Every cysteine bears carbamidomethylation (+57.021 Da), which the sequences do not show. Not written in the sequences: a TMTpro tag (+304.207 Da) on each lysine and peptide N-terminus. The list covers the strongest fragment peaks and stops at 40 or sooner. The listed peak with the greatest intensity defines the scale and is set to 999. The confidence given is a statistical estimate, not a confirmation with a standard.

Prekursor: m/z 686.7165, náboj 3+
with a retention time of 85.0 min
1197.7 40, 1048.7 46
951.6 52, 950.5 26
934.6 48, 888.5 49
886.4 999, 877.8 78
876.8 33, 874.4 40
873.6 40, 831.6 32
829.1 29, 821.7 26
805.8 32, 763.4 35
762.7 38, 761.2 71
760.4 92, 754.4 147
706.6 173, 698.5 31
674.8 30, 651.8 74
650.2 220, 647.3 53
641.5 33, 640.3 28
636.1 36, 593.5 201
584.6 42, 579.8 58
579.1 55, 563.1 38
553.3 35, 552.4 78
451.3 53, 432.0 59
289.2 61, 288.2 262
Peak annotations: 288.2 [y2], 563.1 [y9^2+], 593.5 [b9^2+], 647.3 [y5], 650.2 [b10^2+], 706.6 [b11^2+], 754.4 [b12-NH3^2+ or b12-H2O^2+], 760.4 [y6], 873.6 [y7], 886.4 [b14^2+], 934.6 [b7], 1048.7 [b8]
Call: IVTGGSDNHLILMDLR (confidence 90%)
Theoretical neutral mass: 2057.1264 Da
Precursor mass error: +0.6 ppm
Share of listed intensity explained: 65%
Backbone bonds with an ion: 6 of 15
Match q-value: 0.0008
Observed mass: 2057.128 Da
Stretches of unproven order: I1-D7, L12-D14, L15-R16

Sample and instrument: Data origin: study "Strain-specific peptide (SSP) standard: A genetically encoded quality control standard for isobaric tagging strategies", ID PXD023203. Derived from Mus musculus. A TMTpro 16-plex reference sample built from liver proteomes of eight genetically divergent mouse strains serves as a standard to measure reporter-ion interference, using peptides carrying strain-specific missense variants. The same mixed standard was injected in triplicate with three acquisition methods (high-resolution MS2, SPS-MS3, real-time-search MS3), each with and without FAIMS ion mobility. Sample conditions: material: liver; mixed channels: liver from 8 mouse strains (129S1/SvImJ, A/J, C57BL/6J, CAST/EiJ, NOD/ShiLtJ, NZO/HlLtJ, PWK/PhJ, WSB/EiJ). Digestion enzyme: trypsin. Instrument and fragmentation method: Orbitrap Eclipse, CID. Fragment masses are of low resolution, good to about 0.5 m/z.